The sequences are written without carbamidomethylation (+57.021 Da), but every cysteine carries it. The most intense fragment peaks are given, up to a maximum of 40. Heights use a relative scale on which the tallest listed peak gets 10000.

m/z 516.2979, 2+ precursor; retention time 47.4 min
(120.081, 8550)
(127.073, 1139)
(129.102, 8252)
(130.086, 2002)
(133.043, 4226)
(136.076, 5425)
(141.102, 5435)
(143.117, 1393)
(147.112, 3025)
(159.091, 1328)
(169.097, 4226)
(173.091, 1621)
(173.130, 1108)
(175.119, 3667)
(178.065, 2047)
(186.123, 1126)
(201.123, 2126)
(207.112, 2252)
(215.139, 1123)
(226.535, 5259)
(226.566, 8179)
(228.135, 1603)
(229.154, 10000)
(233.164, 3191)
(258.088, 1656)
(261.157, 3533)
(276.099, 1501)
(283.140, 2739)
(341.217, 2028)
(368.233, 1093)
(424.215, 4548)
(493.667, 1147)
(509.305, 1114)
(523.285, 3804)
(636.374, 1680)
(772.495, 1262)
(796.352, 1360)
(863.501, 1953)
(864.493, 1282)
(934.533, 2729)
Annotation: y(1) at 147.112 | y(3) at 261.157 | y(4) at 424.215 | y(5) at 523.285 | y(6) at 636.374 | y(8) at 863.501 | y(9) at 934.533 | b(2) at 169.097 | b(3) at 283.140 | b(5) at 509.305 | y(1)-H2O at 129.102 | y(1)-NH3 at 130.086 | y(2)-H2O at 186.123 | a(2) at 141.102 | internal-NLI at 341.217 | immonium Y at 136.076
Match: PANLIVYGGK
Certainty: 0.99
Alternative assignments: none close
Modified residues: none | Formula: C48H78N12O13 | Monoisotopic mass: 1030.5811 Da | Share of listed intensity explained: 44% | Measured neutral mass: 1030.581 Da | Specificity: one end was not made by the enzyme | Order not fixed by the main ion series: none

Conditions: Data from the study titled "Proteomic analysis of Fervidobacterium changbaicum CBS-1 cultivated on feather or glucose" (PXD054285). Derived from Fervidobacterium changbaicum. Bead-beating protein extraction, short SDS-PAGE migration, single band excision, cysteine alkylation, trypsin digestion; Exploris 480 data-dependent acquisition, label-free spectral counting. The sample: strain: CBS-1; genome: CP026721. Digestion of the proteins employed trypsin. Instrument | Orbitrap Exploris 480.